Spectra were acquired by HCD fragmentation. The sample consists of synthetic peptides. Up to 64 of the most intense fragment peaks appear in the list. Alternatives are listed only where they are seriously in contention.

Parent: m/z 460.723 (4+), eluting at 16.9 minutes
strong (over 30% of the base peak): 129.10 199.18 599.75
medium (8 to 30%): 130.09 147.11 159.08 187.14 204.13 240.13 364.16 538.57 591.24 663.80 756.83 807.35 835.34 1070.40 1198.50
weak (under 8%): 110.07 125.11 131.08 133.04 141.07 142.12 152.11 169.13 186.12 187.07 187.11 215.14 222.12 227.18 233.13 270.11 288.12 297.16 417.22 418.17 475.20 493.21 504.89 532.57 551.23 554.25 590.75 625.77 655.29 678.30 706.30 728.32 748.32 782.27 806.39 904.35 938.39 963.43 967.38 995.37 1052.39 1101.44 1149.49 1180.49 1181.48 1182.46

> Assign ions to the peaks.
y(1) at 147.11, y(2) at 204.13, y(3) at 364.16, y(4) at 493.21, y(7) at 938.39, y(8) at 1101.44, y(8)++ at 551.23, y(9) at 1198.50, y(9)++ at 599.75, y(10)++ at 663.80, y(11)++ at 728.32, y(12)++ at 756.83, y(12)+++ at 504.89, y(13)++ at 807.35, y(13)+++ at 538.57, b(2) at 227.18, y(1)-H2O at 129.10, y(1)-NH3 at 130.09, y(2)-H2O at 186.12, y(2)-NH3 at 187.11, y(4)-H2O at 475.20, y(9)-H2O at 1180.49, y(9)-NH3 at 1181.48, y(9)-H2O++ at 590.75, y(9)-NH3++ at 591.24, y(10)-NH3++ at 655.29, y(12)-NH3++ at 748.32, a(2) at 199.18, int(TG-CO) at 131.08, int(TG-H2O) at 141.07, int(TG) at 159.08, int(GE) at 187.07, int(LT-CO) at 187.14, int(LT) at 215.14, int(TGE-H2O) at 270.11, int(TGE) at 288.12, int(PYRC(cam)E) at 706.30, int(PYRC(cam)EE) at 835.34, imm(C(cam)) at 133.04

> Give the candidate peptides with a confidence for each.
ILTGEKPYRC(cam)EEC(cam)GK (99%)